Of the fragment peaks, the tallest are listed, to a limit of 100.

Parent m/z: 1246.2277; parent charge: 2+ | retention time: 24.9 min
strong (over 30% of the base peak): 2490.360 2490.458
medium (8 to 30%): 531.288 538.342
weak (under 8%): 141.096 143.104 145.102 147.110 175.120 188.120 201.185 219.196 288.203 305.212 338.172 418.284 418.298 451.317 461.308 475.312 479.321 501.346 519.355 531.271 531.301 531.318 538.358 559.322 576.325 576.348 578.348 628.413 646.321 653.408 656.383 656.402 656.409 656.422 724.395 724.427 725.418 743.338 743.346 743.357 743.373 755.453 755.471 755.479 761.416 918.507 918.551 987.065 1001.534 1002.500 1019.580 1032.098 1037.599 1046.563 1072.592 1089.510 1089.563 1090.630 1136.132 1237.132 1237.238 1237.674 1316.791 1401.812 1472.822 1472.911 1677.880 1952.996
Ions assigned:
175.120 y1
288.203 y2
531.288 y4
646.321 y5
743.373 y6
1401.812 y9
1472.911 y10
987.065 y14^2+
1037.599 y15^2+
418.298 b1
519.355 b2
656.402 b3
755.471 b4
918.551 b5
1019.580 b6
1090.630 b7
1316.791 b9
501.346 b2-18
1072.592 b7-18
628.413 a3
1237.238 precursor-18^2+
305.212 cleaved tag
Candidate: [+304.2054]-LTHVYTAILK[+304.2054]PDNELR
Probability: 99%
PTMs: an iTRAQ 8-plex tag on the N-terminus and an iTRAQ 8-plex tag on K10
Formula: C99[13C]14H187N29[15N]2O31
Calculated monoisotopic mass: 2490.4420 Da
Mass error: -0.4 ppm
Bonds covered: 13 of 15
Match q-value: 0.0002
Neutral mass: 2490.441 Da
Order taken from the database: N13-E14

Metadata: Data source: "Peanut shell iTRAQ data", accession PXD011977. This one is from Arachis hypogaea. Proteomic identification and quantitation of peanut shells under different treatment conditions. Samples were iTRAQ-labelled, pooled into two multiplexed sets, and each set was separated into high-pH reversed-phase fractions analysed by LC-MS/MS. Conditions of this sample: run type: fraction series; material: shell; extract: high-pH reversed-phase peptide fraction; itraq channels: mixed treatment conditions. Digestion of the proteins employed trypsin. Data were collected on TripleTOF 5600.